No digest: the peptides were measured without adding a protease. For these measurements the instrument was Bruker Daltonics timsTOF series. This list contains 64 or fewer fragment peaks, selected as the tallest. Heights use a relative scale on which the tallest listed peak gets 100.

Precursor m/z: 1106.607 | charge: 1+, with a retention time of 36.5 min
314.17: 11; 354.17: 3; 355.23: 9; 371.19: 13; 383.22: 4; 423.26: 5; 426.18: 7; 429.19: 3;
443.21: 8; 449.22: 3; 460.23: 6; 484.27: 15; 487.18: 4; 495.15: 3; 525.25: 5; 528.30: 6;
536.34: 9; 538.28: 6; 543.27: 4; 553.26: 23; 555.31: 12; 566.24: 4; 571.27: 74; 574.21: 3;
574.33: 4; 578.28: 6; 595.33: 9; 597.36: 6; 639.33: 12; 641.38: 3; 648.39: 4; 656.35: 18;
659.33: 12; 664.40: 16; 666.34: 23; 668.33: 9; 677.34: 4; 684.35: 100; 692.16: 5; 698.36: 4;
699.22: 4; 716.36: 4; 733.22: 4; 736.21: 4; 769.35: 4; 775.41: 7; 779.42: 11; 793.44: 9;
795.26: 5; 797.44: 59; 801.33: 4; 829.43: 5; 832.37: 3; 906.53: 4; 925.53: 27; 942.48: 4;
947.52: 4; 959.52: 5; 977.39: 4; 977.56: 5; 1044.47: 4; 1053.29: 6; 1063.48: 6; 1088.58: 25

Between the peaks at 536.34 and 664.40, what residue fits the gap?
The residue matching the gap of 128.06 is glutamine (Q), residue mass 128.06.

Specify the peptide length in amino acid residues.
Peptide length = 9 residues.

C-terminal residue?
Tyrosine, Y.

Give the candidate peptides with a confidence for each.
EAIEQILKY, 95%

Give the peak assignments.
b3 (314.17) | internal-QIL (355.23) | internal-IEQ (371.19) | y3 (423.26) | b4 (443.21) | internal-IEQI (484.27) | y4 (536.34) | a5 (543.27) | b5-H2O (553.26) | b5 (571.27) | a6 (656.35) | y5 (664.40) | b6-H2O (666.34) | b6 (684.35) | b7-H2O (779.42) | y6 (793.44) | b7 (797.44) | y7 (906.53) | b8 (925.53) | y8 (977.56) | prec-H2O (1088.58)

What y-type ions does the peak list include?
y3, y4, y5, y6, y7 and y8.

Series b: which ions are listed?
b3, b4, b5, b6, b7 and b8.

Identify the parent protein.
Protein SHQ1 homolog (SHQ1, Q6PI26), residues 207 to 215.

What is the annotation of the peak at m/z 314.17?
You are looking at b3 at m/z 314.17, which corresponds to the first 3 residues (EAI), charge 1+.